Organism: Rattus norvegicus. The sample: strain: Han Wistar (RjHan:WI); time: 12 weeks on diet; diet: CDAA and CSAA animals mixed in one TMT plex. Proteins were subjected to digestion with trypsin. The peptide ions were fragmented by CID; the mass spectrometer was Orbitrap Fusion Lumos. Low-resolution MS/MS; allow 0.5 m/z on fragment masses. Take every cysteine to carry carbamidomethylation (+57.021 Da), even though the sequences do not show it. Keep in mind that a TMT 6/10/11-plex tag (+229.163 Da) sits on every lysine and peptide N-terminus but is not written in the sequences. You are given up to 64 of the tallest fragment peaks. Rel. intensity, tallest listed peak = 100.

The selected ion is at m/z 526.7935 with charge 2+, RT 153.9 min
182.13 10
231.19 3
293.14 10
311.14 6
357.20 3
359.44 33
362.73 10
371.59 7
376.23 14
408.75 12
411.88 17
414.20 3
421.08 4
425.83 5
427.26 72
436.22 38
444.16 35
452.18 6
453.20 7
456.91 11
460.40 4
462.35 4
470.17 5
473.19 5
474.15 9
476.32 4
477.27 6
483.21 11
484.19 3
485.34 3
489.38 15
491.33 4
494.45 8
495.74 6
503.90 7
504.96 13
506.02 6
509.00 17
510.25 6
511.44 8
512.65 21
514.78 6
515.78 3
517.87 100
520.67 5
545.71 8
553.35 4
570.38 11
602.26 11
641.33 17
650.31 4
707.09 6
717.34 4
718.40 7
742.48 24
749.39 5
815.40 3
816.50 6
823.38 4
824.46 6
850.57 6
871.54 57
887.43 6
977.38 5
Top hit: NLIATEY
Reliability: strong, 95%
Mods: only the fixed ones; Monoisotopic mass: 1051.5753 Da; Matched intensity: 33%; Cleavages seen: 4 of 6; Species: Rattus norvegicus; Observed mass: 1051.572 Da; Residues the ladder does not order: N1-I3
Fragment assignments: 182.13 (y1); 293.14 (y2-H2O); 311.14 (y2); 483.21 (y4); 484.19 (y4 isotope); 517.87 (precursor-H2O++); 553.35 (b3-NH3); 570.38 (b3); 641.33 (b4); 742.48 (b5); 871.54 (b6)